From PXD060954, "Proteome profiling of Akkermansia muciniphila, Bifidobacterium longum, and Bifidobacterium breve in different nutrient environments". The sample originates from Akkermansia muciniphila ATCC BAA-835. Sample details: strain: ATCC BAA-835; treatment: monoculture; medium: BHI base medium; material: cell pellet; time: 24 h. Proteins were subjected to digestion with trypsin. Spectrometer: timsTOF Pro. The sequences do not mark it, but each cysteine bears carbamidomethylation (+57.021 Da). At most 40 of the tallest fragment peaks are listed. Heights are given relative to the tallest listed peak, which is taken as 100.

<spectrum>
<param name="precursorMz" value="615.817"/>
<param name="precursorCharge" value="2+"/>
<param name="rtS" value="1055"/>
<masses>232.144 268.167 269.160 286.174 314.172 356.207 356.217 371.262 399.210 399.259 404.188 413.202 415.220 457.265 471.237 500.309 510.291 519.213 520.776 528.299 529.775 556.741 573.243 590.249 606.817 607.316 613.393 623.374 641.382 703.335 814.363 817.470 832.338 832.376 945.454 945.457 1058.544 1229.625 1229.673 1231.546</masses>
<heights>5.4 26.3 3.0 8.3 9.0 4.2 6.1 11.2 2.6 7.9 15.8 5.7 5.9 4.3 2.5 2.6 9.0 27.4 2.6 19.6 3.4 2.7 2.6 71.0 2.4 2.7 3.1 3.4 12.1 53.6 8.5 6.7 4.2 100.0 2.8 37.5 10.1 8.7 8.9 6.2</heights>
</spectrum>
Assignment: ATLIELADGDGR
P(correct): 0.99
Other contenders: nothing close
Elemental formula: C51H87N15O20; Monoisotopic mass: 1229.6252 Da; Explained intensity: 86%; Bonds covered: 7 of 11; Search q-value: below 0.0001; Species: Akkermansia muciniphila; Precursor neutral mass: 1229.619 Da
Explained peaks: 832.376 y8, 590.249 y6, 703.335 y7, 945.457 y9, 519.213 y5, 268.167 b3-H2O, 528.299 b5, 404.188 y4, 641.382 b6, 371.262 a4, 1058.544 y10, 314.172 internal ELA, 510.291 b5-H2O, 814.363 y8-H2O, 286.174 b3, 399.259 b4, 356.217 internal LIE, 457.265 internal TLIE, 623.374 b6-H2O, 529.775 y10++, 613.393 a6, 607.316 precursor-H2O++ 13C, 500.309 a5, 606.817 precursor-H2O++